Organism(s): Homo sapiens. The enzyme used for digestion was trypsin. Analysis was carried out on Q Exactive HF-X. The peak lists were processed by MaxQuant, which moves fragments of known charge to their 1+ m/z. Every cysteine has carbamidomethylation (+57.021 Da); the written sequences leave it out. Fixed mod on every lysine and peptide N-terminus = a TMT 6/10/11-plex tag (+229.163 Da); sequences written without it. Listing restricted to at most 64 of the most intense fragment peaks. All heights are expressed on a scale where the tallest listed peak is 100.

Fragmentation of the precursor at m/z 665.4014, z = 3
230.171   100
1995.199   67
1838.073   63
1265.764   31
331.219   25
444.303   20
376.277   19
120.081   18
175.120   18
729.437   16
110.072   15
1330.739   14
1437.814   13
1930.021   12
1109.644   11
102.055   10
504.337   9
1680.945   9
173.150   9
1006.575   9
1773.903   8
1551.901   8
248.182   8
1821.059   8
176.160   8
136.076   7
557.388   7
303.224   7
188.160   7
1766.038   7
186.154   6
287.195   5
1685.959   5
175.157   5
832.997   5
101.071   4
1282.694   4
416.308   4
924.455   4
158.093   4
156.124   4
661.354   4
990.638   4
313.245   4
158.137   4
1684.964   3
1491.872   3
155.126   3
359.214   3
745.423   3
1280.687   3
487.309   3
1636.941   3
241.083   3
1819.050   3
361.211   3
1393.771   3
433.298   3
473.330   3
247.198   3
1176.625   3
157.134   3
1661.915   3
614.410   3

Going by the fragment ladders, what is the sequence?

The precursor m/z of 665.4014 at charge 3+ translates to a neutral mass of 1993.182 Da.

The y-ion series, read from the C-terminus, with a start of 19.018 (water plus a proton):
y1 376.277: +357.259 = K(+229.16)
y2 504.337: +128.060 = Q
y4 990.638: +486.301 = a gap that may be E + K(+229.16) (this step gives no order)
y6 1265.764: +275.126 = a gap that may be F + Q (this step gives no order)
y8 1437.814: +172.050 = a gap that may be D + G (this step gives no order)
Last y ion to MH+: 556.38 = a gap, left open

For the b series, read from the N-terminus and start from a proton (1.007):
b1 331.219: +330.212 = T with the terminal +229.16
b2 444.303: +113.084 = L/I
b3 557.388: +113.085 = L/I
b4 614.410: +57.022 = G
b5 729.437: +115.027 = D

What the steps support is TLLGD(275.126 Da)(486.301 Da)QK; they leave the rest open. Mass does not tell L from I, so L stands for either.

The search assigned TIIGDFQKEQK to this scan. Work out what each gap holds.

The gap of 275.126 is FQ, calculated 275.127.
The gap of 486.301 is K[+229.1629]E, calculated 486.300.
Calculated mass 1993.182 Da; observed 1993.182 Da.

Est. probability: 0.99
Interpreted peaks: 230.17 -> cleaved tag, 1265.76 -> y_6, 331.22 -> b_1, 444.30 -> b_2, 376.28 -> y_1, 120.08 -> Imm-F, 729.44 -> b_5, 1437.81 -> y_8, 102.06 -> Imm-E, 504.34 -> y_2, 557.39 -> b_3, 303.22 -> a_1, 101.07 -> Imm-Q, 416.31 -> a_2, 990.64 -> y_4, 487.31 -> y_2-NH3, 614.41 -> b_4